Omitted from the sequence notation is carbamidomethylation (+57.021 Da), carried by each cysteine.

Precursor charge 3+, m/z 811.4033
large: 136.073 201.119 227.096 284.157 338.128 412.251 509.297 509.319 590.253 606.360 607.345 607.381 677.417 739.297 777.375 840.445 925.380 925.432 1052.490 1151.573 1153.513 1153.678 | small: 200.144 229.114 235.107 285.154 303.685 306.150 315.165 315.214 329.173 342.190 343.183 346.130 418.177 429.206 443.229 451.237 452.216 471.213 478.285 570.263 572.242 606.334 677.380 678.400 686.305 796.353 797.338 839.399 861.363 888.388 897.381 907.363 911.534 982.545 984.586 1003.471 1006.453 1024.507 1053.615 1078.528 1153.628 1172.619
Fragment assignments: 412.25: y4 | 606.36: y6 | 303.69: y6²⁺ | 840.45: y8 | 982.55: y10 | 229.11: b2 | 739.30: b6 | 925.38: b7 | 590.25: b5-H2O | 907.36: b7-H2O | 1006.45: b8-H2O | 897.38: a7 | 136.07: imm(Y)
Suggested sequence: EVYTDMWVEPEAAAYAPPPPAK
Probability: 0.90
Alternatives: none in contention
Molecular formula: C113H162N24O34S | Monoisotopic mass: 2431.1406 Da | Error: +19.5 ppm | Cleavages seen: 7 of 21 | Source protein: DNA (cytosine-5)-methyltransferase 3A (DNMT3A, Q9Y6K1) | Neutral mass: 2431.188 Da | Stretches of unproven order: E1-V2, Y3-M6, V8-A12, Y15-A16, P19-K22

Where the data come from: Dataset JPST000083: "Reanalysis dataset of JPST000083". Biological source: Homo sapiens. Sample details: strain: 414C2 induced pluripotent stem cell line; material: cells. Digestion was done with trypsin. Analysis was carried out on TripleTOF 5600.